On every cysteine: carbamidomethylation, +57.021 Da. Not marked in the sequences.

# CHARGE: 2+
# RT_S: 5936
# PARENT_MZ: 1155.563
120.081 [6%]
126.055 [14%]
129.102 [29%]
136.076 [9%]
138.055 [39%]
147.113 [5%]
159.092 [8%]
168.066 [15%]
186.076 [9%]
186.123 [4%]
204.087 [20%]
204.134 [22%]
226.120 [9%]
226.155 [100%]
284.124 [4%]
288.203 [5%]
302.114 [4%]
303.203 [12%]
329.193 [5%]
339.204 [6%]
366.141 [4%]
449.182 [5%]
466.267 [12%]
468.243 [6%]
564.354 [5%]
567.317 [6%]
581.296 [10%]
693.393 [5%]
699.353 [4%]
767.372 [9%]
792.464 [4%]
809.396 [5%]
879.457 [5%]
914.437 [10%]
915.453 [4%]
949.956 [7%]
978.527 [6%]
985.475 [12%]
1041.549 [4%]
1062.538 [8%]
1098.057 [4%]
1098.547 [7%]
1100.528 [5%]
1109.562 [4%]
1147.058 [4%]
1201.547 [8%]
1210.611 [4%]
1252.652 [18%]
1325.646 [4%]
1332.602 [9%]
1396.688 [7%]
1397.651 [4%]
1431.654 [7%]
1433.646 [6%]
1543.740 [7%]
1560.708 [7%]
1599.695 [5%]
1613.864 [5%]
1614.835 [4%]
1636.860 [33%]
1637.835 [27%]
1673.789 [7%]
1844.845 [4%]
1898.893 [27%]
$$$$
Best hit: DAPKPQLEVMTDAFWDYVGK
Estimated probability: 99%
Other candidates: none close
Modifications: none | Formula: C106H156N24O32S | Calculated mass: 2309.1038 Da | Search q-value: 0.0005 | Source protein: Apolipoprotein A-IV (A0A8C4DD04) | Position in protein: 54-73 | Measured neutral mass: 2309.111 Da | Residues whose order the peaks leave open: P5-Q6
Peak identities: y1-H2O (129.102); y16 (1898.893); y2 (204.134); y4 (466.267); y8 (985.475); y3 (303.203); y7 (914.437); y5 (581.296); y11 (1332.602); imm. Y (136.076); y6 (767.372); imm. W (159.092); y18²⁺ (1062.538); y10 (1201.547); b14 (1543.740); y16²⁺ (949.956); y13 (1560.708); y14 (1673.789); y12 (1431.654); b13 (1396.688); b9 (978.527); int(PQLE) (468.243); int(PQLEV) (567.317); int(PQL) (339.204); imm. F (120.081); y1 (147.113); int(PKPQL) (564.354); int(FWD) (449.182); b8 (879.457); int(PKPQLE) (693.393); b3 (284.124); y19²⁺ (1098.057); b11 (1210.611); b16 (1844.845); b12 (1325.646); y2-H2O (186.123); b10 (1109.562); p-NH3²⁺ (1147.058)

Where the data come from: The biological source of the sample is Dicentrarchus labrax. enzyme=trypsin. The mass spectrometer was Orbitrap Exploris 480.